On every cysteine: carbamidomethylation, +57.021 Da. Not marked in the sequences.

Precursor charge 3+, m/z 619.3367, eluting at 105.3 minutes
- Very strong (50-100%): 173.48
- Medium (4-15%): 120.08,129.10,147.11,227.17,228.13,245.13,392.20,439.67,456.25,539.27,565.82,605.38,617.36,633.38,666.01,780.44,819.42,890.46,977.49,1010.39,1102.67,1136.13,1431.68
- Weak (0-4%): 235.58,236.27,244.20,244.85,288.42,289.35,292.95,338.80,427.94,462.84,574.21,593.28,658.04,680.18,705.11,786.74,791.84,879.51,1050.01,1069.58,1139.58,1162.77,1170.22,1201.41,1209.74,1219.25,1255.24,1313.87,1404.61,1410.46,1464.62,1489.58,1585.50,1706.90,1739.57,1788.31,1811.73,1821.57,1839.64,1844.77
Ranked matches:
* KLPFFFVSASDGTNVVK (0.90)
PTMs: none
Chemical formula: C88H134N20O24
Monoisotopic mass: 1854.9880 Da
Share of listed intensity explained: 22%
Bonds covered: 7 of 16
Marked peaks: {"120.08": "imm F", "129.10": "y(1)-H2O", "147.11": "y(1)", "605.38": "a(5)", "617.36": "y(6)", "633.38": "b(5)", "780.44": "b(6)", "819.42": "y(8)", "879.51": "b(7)", "890.46": "y(9)", "977.49": "y(10)"}

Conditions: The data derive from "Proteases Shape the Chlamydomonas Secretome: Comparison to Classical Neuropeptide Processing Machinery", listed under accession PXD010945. Organism(s): Chlamydomonas reinhardtii. Conditions of this sample: material: soluble secretome of mating gametes; extract: SDS-PAGE gel slice, tryptic digest. The proteins underwent trypsin digestion. MS/MS on Orbitrap Fusion, fragmentation by HCD.